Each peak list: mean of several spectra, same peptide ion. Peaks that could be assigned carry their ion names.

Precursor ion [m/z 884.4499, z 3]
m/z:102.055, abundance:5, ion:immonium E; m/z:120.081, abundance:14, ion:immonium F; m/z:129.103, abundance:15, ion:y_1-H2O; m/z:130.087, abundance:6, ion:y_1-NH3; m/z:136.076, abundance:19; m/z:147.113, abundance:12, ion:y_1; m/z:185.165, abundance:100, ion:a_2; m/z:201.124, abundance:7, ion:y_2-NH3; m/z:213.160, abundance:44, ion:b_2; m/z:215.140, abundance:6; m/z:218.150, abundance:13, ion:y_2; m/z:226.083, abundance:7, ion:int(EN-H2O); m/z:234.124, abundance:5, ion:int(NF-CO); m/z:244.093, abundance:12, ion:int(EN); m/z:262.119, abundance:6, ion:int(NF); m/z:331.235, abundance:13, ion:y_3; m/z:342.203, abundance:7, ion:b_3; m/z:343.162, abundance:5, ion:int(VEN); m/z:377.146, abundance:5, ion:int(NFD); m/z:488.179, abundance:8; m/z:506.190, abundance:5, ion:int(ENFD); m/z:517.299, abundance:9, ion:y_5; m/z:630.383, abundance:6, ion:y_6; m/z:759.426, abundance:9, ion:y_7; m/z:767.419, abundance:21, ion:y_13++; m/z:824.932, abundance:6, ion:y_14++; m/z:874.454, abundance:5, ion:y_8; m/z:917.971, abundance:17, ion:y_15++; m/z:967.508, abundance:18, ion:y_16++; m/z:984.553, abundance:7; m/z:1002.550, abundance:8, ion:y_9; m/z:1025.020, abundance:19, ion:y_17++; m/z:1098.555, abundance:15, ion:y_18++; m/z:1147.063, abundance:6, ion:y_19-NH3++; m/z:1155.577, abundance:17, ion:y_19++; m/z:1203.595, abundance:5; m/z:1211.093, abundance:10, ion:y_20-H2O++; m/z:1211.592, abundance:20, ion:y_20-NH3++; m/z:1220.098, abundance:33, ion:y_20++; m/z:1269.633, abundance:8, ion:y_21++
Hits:
* IVENFDVWDFRLDKDELGEIAK (0.99)
Theoretical neutral mass: 2650.3279 Da
Backbone bonds with an ion: 17 of 21

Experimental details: Sample species: Escherichia coli. Spectra were acquired by HCD fragmentation.